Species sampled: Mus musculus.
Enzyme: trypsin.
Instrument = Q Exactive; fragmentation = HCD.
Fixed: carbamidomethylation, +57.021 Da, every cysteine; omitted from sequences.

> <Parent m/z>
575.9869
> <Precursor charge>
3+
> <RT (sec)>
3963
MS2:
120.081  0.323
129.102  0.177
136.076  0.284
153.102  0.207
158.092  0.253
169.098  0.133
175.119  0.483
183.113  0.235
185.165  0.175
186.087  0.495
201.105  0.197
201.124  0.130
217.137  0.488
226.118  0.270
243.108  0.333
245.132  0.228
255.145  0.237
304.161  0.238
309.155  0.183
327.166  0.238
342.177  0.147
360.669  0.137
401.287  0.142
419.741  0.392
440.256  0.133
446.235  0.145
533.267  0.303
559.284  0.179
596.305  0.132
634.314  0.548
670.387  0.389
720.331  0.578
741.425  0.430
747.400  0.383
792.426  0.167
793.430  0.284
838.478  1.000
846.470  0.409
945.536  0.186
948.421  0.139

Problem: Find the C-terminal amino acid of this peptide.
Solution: It is arginine (R).

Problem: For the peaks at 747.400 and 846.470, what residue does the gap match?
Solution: Taking the difference yields 99.070, in agreement with valine (V), residue mass 99.068.

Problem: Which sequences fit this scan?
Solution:
1. NAGVPQTLVVITSSSPR (99%)

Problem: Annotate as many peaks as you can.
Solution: 158.092 -> a2 | 175.119 -> y1 | 186.087 -> b2 | 243.108 -> b3 | 255.145 -> y2-NH3 | 309.155 -> int PQT-H2O | 327.166 -> int PQT | 342.177 -> b4 | 446.235 -> y4 | 533.267 -> y5 | 634.314 -> y6 | 747.400 -> y7 | 846.470 -> y8 | 945.536 -> y9
Probable co-eluting peptide: VTLPAGPDILR, charge 2, m/z 576.34; its peaks: 201.124 -> b2 | 401.287 -> y3 | 670.387 -> y6 | 741.425 -> y7 | 838.478 -> y8